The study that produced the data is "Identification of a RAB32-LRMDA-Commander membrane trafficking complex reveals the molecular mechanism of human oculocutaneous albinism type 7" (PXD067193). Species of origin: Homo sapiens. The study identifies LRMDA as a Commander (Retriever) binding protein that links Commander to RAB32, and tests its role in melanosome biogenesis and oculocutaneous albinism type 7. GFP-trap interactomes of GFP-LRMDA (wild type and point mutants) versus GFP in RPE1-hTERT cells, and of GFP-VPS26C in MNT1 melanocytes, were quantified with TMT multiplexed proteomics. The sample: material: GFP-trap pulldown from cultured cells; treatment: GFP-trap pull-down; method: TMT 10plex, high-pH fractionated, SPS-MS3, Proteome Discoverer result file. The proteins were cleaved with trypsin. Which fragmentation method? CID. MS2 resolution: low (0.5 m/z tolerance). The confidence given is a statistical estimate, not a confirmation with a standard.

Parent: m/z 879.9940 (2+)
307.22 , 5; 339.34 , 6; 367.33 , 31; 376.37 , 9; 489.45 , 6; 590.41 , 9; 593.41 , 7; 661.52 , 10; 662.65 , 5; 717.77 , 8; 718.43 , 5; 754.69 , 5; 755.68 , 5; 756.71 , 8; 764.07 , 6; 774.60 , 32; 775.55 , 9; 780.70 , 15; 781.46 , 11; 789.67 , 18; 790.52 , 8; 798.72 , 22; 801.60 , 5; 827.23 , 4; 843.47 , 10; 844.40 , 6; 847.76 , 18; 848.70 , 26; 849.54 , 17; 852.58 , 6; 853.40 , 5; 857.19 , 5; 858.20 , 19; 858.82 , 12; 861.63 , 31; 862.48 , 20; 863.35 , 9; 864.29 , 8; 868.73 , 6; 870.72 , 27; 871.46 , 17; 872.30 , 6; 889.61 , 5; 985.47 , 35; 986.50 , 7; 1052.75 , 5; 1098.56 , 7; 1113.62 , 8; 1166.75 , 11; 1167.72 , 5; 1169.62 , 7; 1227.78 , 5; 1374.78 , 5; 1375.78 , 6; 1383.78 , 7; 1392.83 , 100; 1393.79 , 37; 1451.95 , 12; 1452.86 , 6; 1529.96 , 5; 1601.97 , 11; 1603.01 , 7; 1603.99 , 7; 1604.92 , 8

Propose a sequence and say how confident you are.
(tmt)-HPENYDLATLK(tmt) (99%)

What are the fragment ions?
y1 = 376.37 | y2 = 489.45 | y3 = 590.41 | y4 = 661.52 | y5 = 774.60 | y6 = 889.61 | y7 = 1052.75 | y8 = 1166.75 | y10 = 1392.83 | b1 = 367.33 | b3 = 593.41 | b6 = 985.47 | b7 = 1098.56 | b8 = 1169.62 | b10 = 1383.78 | y5-H2O = 756.71 | y10-H2O = 1374.78 | y10-NH3 = 1375.78 | b5-H2O = 852.58 | a1 = 339.34 | y4 isotope = 662.65 | y5 isotope = 775.55 | b6 isotope = 986.50 | y8 isotope = 1167.72 | y10 isotope = 1393.79

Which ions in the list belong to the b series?
b1, b3, b6, b7, b8 and b10.

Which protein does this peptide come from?
General transcription factor II-I repeat domain-containing protein 2A (GTF2IRD2, Q86UP8), residues 156 to 166 (shared; other genes: 2).

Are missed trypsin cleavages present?
No missed cleavages.